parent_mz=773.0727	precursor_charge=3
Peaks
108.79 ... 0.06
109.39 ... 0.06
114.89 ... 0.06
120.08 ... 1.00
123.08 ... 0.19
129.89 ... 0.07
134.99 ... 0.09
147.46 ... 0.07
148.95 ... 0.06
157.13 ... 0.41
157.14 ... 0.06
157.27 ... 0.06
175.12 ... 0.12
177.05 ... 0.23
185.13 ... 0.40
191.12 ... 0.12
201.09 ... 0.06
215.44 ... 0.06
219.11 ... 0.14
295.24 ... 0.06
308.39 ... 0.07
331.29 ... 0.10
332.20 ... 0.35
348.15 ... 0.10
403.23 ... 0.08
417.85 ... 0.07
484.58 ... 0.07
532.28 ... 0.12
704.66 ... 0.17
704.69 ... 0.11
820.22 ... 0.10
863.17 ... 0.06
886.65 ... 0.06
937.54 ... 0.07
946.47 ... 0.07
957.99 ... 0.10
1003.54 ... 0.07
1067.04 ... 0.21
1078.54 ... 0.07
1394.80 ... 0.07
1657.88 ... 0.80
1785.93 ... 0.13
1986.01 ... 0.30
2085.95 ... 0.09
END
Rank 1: ALFAEQPQLIQPGGNAYTSRR
Assignment confidence: 0.90
PTMs: none
Elemental formula: C102H161N31O31
Theoretical neutral mass: 2316.1975 Da
Mass error: -0.5 ppm
Explained intensity: 67%
Backbone bonds with an ion: 7 of 20
Protein match: C-phycocyanin beta subunit (cpcB, Q54714)
Measured neutral mass: 2316.196 Da
Fragment annotation:
Imm-F: 120.08
a2: 157.13
y1: 175.12
b2: 185.13
internal FA-CO: 191.12
internal AE: 201.09
internal FA: 219.11
b3: 332.20
internal FAE: 348.15
b4: 403.23
b5: 532.28
y17^2: 957.99
y19^2: 1067.04
y10: 1078.54
y15: 1657.88
y16: 1785.93
y18: 1986.01

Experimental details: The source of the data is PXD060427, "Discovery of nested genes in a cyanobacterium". Organism of origin: Synechocystis sp. PCC 6803. Experimental condition: strain: PCC 6803 wild type; material: cells; genotype: wild type carrying rhamnose-inducible FLAG-tagged protein plasmid; medium: CD medium, high-density cultivation; time: 24 h after rhamnose induction; extract: anti-FLAG co-immunoprecipitation eluate. The proteins had been digested by trypsin. Source instrument: Q Exactive HF. Processing: isotope clusters collapsed and converted to charge 1; other peaks left as measured.